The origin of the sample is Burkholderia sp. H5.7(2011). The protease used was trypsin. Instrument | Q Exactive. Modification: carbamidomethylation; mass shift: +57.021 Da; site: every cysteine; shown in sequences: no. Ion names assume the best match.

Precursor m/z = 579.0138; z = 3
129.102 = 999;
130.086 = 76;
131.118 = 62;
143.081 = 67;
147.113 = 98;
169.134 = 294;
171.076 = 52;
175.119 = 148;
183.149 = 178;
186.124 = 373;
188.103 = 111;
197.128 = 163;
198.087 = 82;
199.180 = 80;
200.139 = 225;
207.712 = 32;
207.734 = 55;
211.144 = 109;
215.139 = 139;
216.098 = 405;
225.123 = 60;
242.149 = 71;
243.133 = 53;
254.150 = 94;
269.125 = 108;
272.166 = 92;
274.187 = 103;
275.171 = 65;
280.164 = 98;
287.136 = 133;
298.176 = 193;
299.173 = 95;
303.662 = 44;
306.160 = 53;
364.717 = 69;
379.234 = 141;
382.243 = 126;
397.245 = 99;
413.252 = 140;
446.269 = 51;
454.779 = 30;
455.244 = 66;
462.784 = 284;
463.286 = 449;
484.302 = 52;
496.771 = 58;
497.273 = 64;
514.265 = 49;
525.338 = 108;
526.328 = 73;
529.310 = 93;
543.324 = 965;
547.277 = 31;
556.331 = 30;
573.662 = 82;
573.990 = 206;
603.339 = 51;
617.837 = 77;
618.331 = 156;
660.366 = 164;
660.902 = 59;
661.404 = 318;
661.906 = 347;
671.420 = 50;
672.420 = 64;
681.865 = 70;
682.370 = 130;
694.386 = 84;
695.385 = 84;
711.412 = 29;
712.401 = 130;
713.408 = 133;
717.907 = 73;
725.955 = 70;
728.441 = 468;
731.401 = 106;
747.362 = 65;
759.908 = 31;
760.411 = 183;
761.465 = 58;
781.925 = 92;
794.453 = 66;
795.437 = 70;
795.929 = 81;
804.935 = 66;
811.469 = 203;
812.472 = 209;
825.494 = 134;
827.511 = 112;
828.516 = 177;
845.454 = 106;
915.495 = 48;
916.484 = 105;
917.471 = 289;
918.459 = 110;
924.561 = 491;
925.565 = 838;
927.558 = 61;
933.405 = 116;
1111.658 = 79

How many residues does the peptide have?
It contains 17 residues.

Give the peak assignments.
y1 (175.119), y4 (446.269), y5 (543.324), y5++ (272.166), y6 (671.420), y7 (728.441), y8 (827.511), y9 (924.561), y9++ (462.784), y13++ (660.902), b2 (216.098), b3 (287.136), b7 (712.401), b8 (811.469), y7-NH3 (711.412), b2-H2O (198.087), b3-H2O (269.125), b7-H2O (694.386), a2 (188.103), int. PVG (254.150), int. PIS-H2O (280.164), int. PIS (298.176), int. PVGK (382.243), int. PISV (397.245), b8 iso1 (812.472)

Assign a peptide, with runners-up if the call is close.
NTAKPISVPVGKPTLGR
Probability: 0.99
Could also be: none found

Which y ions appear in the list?
y1, y4, y5, y6, y7, y8, y9 and y13.

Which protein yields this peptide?
ATP synthase subunit beta (atpD, A0AAQ0JHG7, Burkholderia cepacia), residues 74 to 90.

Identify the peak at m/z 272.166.
You are looking at y5++ at m/z 272.166, which corresponds to the last 5 residues (PTLGR), charge 2+.